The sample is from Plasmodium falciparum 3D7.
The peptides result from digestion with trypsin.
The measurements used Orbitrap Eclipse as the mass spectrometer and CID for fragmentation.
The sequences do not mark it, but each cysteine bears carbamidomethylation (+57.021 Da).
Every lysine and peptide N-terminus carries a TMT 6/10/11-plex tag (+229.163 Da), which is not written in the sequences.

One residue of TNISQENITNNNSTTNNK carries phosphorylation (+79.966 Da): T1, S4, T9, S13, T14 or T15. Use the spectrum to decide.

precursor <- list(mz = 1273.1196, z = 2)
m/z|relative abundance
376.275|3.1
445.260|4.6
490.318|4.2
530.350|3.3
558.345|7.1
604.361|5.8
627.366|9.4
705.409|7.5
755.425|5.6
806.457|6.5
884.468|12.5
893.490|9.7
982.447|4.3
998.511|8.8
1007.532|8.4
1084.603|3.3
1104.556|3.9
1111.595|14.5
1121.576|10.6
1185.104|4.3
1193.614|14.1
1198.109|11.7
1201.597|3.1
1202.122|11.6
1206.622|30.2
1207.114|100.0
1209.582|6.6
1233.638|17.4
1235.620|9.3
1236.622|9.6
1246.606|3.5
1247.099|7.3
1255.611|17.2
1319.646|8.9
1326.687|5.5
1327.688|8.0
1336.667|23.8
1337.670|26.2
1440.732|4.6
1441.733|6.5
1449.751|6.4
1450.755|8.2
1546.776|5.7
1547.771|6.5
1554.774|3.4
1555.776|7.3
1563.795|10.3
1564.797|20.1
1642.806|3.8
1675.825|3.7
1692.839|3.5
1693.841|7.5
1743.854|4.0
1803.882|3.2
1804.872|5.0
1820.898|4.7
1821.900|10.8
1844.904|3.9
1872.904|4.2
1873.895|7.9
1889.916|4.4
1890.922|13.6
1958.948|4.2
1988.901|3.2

Position of the modification: S4. Written out: TNIS(ph)QENITNNNSTTNNK. The signal assigned to b2 at 445.260 and b3 at 558.345 is compatible with S4 and not with T1. The fragment evidence, b8 at 1209.582, y10 at 1336.667 and y12 at 1563.795, agrees with S4 but not with T9. Take y8 at 1121.576, y10 at 1336.667 and y12 at 1563.795: this evidence fits S4 and not S13.

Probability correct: 0.99
Matched peaks: 376.275 y1; 445.260 b2; 490.318 y2; 530.350 a3; 558.345 b3; 604.361 y3; 627.366 b4-H3PO4; 705.409 y4; 755.425 b5-H3PO4; 806.457 y5; 884.468 b6-H3PO4; 893.490 y6; 982.447 b6; 998.511 b7-H3PO4; 1007.532 y7; 1104.556 y8-NH3; 1111.595 b8-H3PO4; 1121.576 y8; 1209.582 b8; 1235.620 y9; 1236.622 y9 M+1; 1319.646 y10-NH3; 1326.687 b10-H3PO4; 1327.688 b10-H3PO4 M+1; 1336.667 y10; 1337.670 y10 M+1; 1440.732 b11-H3PO4; 1441.733 b11-H3PO4 M+1; 1449.751 y11; 1450.755 y11 M+1; 1546.776 y12-NH3; 1547.771 y12-NH3 M+1; 1554.774 b12-H3PO4; 1563.795 y12; 1692.839 y13; 1803.882 y14-NH3; 1804.872 y14-NH3 M+1; 1820.898 y14; 1889.916 y15-H3PO4